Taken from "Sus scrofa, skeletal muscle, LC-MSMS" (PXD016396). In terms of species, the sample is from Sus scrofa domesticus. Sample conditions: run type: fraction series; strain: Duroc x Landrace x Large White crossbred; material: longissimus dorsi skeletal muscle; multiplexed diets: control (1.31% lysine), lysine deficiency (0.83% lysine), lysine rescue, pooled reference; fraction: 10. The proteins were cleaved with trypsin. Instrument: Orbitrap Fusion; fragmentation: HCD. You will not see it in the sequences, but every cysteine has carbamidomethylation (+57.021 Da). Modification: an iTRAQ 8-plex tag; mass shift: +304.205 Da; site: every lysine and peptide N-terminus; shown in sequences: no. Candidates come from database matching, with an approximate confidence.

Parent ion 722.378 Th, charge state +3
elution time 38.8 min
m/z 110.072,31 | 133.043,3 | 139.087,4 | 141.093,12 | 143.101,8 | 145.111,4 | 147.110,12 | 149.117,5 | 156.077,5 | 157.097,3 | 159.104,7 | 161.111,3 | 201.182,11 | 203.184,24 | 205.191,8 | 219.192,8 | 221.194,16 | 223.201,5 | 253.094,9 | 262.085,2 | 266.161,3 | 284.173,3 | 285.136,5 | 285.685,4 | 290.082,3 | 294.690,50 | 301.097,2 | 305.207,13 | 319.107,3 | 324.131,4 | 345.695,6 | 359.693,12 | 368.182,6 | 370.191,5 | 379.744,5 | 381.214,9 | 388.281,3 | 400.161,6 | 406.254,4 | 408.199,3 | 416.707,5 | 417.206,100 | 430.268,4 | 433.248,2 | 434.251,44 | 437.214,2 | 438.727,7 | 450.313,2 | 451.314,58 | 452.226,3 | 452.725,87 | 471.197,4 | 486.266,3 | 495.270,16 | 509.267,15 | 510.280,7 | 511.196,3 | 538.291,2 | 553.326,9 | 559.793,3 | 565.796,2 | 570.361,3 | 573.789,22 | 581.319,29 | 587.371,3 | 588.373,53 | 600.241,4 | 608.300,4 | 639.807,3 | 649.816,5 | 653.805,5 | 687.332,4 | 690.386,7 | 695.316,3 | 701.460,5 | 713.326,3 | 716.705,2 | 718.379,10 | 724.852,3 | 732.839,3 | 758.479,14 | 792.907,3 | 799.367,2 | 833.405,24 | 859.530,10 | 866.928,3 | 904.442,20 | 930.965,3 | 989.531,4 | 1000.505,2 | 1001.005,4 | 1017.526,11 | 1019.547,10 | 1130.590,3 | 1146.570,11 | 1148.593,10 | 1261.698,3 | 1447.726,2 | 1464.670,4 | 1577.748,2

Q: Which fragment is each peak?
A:
m/z 110.072: Imm-H
m/z 133.043: Imm-C(cam)
m/z 253.094: int. HD
m/z 262.085: int. CT
m/z 290.082: int. EC
m/z 294.690: y2^2
m/z 301.097: int. CTG-18
m/z 319.107: int. CTG
m/z 324.131: int. HDA
m/z 359.693: b3^2
m/z 379.744: y4^2
m/z 400.161: int. FHD
m/z 406.254: a1
m/z 408.199: b4-18^2
m/z 417.206: b4^2
m/z 430.268: y5^2
m/z 434.251: b1
m/z 437.214: int. HDAI
m/z 451.314: y1
m/z 452.725: b5^2
m/z 471.197: int. FHDA
m/z 509.267: b6^2
m/z 510.280: y6^2
m/z 553.326: a2
m/z 565.796: y7-18^2
m/z 570.361: y2-18
m/z 573.789: b7^2
m/z 581.319: b2
m/z 588.373: y2
m/z 653.805: b8^2
m/z 690.386: a3
m/z 695.316: b9-18^2
m/z 701.460: y3
m/z 716.705: parent-17^3
m/z 718.379: b3
m/z 732.839: b10^2
m/z 758.479: y4
m/z 792.907: y11^2
m/z 833.405: b4
m/z 859.530: y5
m/z 904.442: b5
m/z 989.531: a6
m/z 1017.526: b6
m/z 1019.547: y6
m/z 1130.590: y7-18
m/z 1146.570: b7
m/z 1148.593: y7
m/z 1261.698: y8
m/z 1447.726: y10
m/z 1464.670: b10
m/z 1577.748: b11

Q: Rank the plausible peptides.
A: EFHDAIECTGIHK (confidence 0.99)

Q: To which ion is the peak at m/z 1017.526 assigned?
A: m/z 1017.526 corresponds to b6, i.e. the first 6 residues (EFHDAI), charge 1+.

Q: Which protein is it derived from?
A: Orosomucoid 1 (ORM1, A0A8D1M5U1), residues 158 to 170; it is shared, with other genes numbering 4.

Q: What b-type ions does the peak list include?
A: b1, b2, b3, b4, b5, b6, b7, b8, b10 and b11.

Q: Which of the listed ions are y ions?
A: y1, y2, y3, y4, y5, y6, y7, y8, y10 and y11.